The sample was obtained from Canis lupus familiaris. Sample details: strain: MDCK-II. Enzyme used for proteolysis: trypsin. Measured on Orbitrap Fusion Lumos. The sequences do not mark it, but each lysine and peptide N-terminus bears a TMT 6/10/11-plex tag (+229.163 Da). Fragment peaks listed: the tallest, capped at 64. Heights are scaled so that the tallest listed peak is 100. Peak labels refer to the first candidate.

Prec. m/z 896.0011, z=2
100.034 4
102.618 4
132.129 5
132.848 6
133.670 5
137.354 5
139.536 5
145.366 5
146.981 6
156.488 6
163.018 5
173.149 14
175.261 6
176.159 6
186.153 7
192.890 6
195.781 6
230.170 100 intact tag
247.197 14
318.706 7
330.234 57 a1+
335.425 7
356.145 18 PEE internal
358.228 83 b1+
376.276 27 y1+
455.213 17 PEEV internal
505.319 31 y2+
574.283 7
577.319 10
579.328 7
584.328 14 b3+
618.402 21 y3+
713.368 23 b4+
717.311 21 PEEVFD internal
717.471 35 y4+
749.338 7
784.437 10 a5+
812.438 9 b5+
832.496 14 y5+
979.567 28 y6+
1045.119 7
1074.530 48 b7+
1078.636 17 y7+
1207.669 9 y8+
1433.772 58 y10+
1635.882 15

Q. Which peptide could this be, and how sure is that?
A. QPEEVFDVLEK
Chance of being right: 0.99
Other contenders: none in contention

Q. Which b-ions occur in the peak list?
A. b1, b3, b4, b5 and b7.